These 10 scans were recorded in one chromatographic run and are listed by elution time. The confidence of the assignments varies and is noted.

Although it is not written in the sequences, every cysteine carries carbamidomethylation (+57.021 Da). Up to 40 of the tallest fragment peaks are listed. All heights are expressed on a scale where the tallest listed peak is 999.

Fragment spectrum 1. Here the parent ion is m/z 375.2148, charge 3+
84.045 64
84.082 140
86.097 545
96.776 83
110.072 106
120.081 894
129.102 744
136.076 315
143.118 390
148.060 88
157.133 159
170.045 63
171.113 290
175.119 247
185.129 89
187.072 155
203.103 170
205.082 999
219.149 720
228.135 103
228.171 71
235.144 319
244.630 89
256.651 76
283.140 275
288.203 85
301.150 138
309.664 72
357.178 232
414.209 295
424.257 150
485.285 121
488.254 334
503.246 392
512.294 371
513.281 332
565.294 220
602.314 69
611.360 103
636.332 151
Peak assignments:
- 84.05: imm E-H2O
- 86.10: imm L/I
- 110.07: imm H
- 175.12: y1
- 256.65: y4(2+)
- 288.20: y2
- 357.18: internal EQV
- 414.21: b3
- 485.29: a4
- 512.29: y4
- 513.28: b4
- 611.36: y5
First choice: REQVVSHLR 90%
Matched intensity: 25%

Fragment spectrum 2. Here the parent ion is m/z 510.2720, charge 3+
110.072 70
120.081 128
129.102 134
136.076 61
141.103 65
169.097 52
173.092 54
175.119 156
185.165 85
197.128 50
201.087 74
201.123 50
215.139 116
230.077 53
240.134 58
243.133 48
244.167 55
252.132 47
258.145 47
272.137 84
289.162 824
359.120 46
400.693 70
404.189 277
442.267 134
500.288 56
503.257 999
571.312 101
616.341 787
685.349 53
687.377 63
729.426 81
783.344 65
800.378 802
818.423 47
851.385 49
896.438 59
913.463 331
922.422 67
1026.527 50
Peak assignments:
- 173.09: internal EA-CO
- 175.12: y1
- 201.09: internal EA
- 215.14: internal IE-CO
- 230.08: internal ND
- 240.13: b2-H2O
- 243.13: internal IE
- 252.13: y4(2+)
- 258.15: b2
- 272.14: y2-NH3
- 289.16: y2
- 359.12: internal END
- 400.69: b7(2+)
- 404.19: y3
- 442.27: b4
- 503.26: y4
- 571.31: b5
- 616.34: y5
- 685.35: b6
- 729.43: y6
- 783.34: b7-NH3
- 800.38: b7
- 896.44: b8-NH3
- 913.46: b8
First choice: KEAIENDLIVDNR 65%; else KEALENDLIVDNR 35%
Mass alone cannot separate the I and L versions.

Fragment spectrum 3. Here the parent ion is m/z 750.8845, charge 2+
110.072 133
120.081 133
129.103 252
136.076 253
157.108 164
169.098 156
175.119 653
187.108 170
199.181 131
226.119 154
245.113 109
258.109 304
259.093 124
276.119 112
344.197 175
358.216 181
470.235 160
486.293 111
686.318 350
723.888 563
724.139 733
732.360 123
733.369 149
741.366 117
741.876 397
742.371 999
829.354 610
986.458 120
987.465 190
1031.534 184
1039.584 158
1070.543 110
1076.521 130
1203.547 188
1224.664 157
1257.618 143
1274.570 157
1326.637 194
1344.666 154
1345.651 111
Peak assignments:
- 157.11: y1-H2O
- 175.12: y1
- 470.24: b4
- 741.88: parent-H2O(2+)
- 742.37: parent-NH3(2+)
- 1031.53: y9
- 1257.62: y11
- 1326.64: b12
- 1344.67: y12
First choice: RSPEGGVQCILER 90%
Matched intensity: 32%

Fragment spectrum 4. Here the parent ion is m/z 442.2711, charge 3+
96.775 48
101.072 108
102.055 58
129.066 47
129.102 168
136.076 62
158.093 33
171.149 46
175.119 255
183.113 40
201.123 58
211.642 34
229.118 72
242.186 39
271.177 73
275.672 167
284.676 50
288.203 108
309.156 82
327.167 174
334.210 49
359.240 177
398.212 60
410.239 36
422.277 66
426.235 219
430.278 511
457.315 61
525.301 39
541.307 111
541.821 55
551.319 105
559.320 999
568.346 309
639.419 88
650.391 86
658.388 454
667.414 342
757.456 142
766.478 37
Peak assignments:
- 101.07: imm Q
- 102.06: imm E
- 158.09: y1-NH3
- 175.12: y1
- 201.12: internal VE-CO
- 211.64: b4-H2O(2+)
- 229.12: internal VE
- 242.19: b2
- 271.18: y2-NH3
- 275.67: b5-H2O(2+)
- 284.68: b5(2+)
- 288.20: y2
- 309.16: internal PTQ-H2O
- 327.17: internal PTQ
- 334.21: b6(2+)
- 359.24: y3
- 422.28: b4-H2O
- 426.24: internal PTQV
- 430.28: y4
- 525.30: internal PTQVV
- 541.31: y5-H2O
- 551.32: b5-NH3
- 559.32: y5
- 568.35: b5
- 639.42: a6
- 650.39: b6-NH3
- 658.39: y6
- 667.41: b6
- 757.46: y7
- 766.48: b7
First choice: KLPTQVVEAALR 99%
Matched intensity: 89%

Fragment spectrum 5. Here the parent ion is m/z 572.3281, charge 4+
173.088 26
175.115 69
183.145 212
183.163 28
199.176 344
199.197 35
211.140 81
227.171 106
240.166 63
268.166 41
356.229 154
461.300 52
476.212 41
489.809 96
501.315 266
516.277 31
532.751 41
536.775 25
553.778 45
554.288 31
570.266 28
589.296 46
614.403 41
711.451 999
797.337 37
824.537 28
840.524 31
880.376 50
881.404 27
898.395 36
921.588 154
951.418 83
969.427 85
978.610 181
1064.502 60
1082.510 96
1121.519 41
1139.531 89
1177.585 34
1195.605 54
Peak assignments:
- 268.17: internal IGP
- 356.23: y6(2+)
- 461.30: y8(2+)
- 489.81: y9(2+)
- 501.32: y4
- 553.78: b11-H2O(2+)
- 589.30: b12-H2O(2+)
- 614.40: y5
- 711.45: y6
- 824.54: y7
- 921.59: y8
- 978.61: y9
- 1177.59: b12-H2O
- 1195.61: b12
First choice: IIETADHTAATAIGPIPLPTKR 90%
Matched intensity: 55%

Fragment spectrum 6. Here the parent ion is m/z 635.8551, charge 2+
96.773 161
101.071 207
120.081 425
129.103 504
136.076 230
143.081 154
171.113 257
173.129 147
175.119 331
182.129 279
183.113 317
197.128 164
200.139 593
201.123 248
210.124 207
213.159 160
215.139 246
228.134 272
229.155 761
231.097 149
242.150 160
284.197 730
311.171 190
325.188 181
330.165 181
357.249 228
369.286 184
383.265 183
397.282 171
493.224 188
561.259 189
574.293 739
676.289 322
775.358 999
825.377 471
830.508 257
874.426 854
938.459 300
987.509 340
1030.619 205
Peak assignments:
- 101.07: imm Q
- 171.11: b2
- 175.12: y1
- 284.20: b3
- 369.29: a4
- 383.27: internal GLLV
- 397.28: b4
- 561.26: y4
- 676.29: y5
- 775.36: y6
- 874.43: y7
- 987.51: y8
First choice: LGLLVVDEEQR 99%
Matched intensity: 37%

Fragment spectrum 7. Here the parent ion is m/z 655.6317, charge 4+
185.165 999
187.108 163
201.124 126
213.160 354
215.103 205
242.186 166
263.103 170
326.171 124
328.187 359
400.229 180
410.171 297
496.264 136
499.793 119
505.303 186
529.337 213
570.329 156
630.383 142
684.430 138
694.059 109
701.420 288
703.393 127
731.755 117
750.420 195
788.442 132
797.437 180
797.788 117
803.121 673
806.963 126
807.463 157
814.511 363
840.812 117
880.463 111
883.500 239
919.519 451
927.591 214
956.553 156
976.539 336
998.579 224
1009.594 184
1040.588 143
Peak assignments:
- 185.17: a2
- 187.11: internal DV-CO
- 201.12: y2-NH3
- 213.16: b2
- 215.10: internal DV
- 242.19: internal LK
- 328.19: b3
- 529.34: y5
- 630.38: y6
- 694.06: y19(3+)
- 701.42: y7
- 731.76: y20(3+)
- 750.42: y14(2+)
- 803.12: y22(3+)
- 806.96: y15(2+)
- 807.46: y15(2+) iso1
- 814.51: y8
- 840.81: y23(3+)
- 919.52: y17(2+)
- 927.59: y9
- 976.54: y18(2+)
- 1040.59: y19(2+)
First choice: VIDVLKNPQLAEEDKILATPTLAK 99%
Matched intensity: 67%

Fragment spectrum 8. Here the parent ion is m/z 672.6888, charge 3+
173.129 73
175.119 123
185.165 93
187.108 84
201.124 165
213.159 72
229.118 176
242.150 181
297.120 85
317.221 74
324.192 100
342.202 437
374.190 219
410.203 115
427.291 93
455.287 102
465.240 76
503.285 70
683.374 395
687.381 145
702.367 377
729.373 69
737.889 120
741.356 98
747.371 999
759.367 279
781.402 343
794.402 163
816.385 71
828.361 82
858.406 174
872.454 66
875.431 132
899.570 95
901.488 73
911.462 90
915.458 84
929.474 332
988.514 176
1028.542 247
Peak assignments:
- 185.17: internal VL-CO
- 213.16: internal VL
- 242.15: internal LQ
- 317.22: y3
- 374.19: y7(2+)
- 503.29: y5
- 683.37: y7-CH4SO
- 741.36: b8-H2O
- 747.37: y7
- 759.37: b8
- 858.41: y8-NH3
- 872.45: b9
- 875.43: y8
- 911.46: b10-H2O
- 929.47: b10
- 988.51: y9
- 1028.54: b11
First choice: IGPEYAGALGVLQPM[Oxidation]ADGLK 90%
Matched intensity: 53%

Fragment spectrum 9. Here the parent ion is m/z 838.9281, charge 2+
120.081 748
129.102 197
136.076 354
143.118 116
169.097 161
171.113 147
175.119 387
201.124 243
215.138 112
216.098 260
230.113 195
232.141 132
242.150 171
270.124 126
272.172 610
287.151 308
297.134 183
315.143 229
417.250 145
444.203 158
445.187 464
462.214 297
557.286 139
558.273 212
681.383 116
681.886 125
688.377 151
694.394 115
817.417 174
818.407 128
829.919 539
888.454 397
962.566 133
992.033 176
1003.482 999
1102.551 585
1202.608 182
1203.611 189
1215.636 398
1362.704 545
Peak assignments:
- 120.08: imm F
- 143.12: internal LG-CO
- 171.11: internal LG
- 175.12: y1
- 215.14: internal TL
- 230.11: internal QT
- 232.14: y2
- 287.15: a2
- 297.13: b2-H2O
- 315.14: b2
- 444.20: b3-H2O
- 445.19: b3-NH3
- 462.21: b3
- 557.29: b4-H2O
- 558.27: b4-NH3
- 688.38: y6
- 817.42: y7
- 829.92: parent-H2O(2+)
- 888.45: y8
- 1003.48: y9
- 1102.55: y10
- 1215.64: y11
- 1362.70: y12
First choice: QWFLVDAENQTLGR 99%
Matched intensity: 69%

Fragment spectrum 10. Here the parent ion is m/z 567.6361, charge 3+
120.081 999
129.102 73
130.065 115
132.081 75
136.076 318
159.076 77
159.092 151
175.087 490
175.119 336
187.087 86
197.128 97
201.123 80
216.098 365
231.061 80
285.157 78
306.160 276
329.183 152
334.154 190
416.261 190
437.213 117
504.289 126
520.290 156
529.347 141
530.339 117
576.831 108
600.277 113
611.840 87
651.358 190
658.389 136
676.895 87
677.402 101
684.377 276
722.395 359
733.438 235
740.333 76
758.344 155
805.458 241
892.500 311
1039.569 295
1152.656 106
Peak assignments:
- 120.08: imm F
- 159.09: imm W
- 175.12: y1
- 216.10: internal SQ
- 306.16: a2
- 329.18: internal SQI
- 334.15: b2
- 504.29: y4
- 520.29: y9(2+)
- 576.83: y10(2+)
- 651.36: y5
- 684.38: y12(2+)
- 722.40: y6
- 892.50: y8
- 1039.57: y9
- 1152.66: y10
First choice: FWSQIFGIAFSNKR 99%
Matched intensity: 57%

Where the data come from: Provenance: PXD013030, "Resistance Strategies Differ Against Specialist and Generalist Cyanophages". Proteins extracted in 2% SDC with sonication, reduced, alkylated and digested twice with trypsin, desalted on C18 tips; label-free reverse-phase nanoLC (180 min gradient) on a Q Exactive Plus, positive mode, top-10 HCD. Sample conditions: organism: Synechococcus; treatment: cyanophage infection. The peptides result from digestion with trypsin. Dissociation method: HCD.